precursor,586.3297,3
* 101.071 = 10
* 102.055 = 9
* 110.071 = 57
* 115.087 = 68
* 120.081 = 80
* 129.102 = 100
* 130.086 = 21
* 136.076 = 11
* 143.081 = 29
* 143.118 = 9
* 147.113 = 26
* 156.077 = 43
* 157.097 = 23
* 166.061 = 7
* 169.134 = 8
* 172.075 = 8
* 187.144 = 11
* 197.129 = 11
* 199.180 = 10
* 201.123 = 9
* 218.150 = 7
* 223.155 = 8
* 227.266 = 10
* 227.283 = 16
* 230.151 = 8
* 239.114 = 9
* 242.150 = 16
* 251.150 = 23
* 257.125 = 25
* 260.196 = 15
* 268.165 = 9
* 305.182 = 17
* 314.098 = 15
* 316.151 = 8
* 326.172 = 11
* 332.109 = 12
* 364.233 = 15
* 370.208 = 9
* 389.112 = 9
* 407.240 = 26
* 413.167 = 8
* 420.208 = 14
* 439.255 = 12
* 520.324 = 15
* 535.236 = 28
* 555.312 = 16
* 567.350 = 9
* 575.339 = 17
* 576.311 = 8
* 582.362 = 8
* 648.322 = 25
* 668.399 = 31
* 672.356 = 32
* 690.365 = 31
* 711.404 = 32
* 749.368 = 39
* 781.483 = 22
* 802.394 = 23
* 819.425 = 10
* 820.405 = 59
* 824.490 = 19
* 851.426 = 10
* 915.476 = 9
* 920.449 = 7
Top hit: [+43.0058]-LTKPVELIATLDDSAK (likely)
Precursor neutral mass: 1755.967 Da
Assignments: a1 (129.102); y8 (820.405); y7 (749.368); b6 (711.404); y5 (535.236); y1 (147.113); y6 (648.322); b1 (157.097); y8-H2O (802.394); y1-NH3 (130.086); b7 (824.490); y3 (305.182); b4++ (242.150); y4 (420.208); PVEL internal (439.255); PVE internal (326.172); y2-NH3 (201.123); y9-H2O (915.476); immonium E (102.055); a2 (230.151); b5 (582.362); y6-NH3++ (316.151); y2 (218.150)

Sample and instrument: Protease used: trypsin. Fragmented using HCD.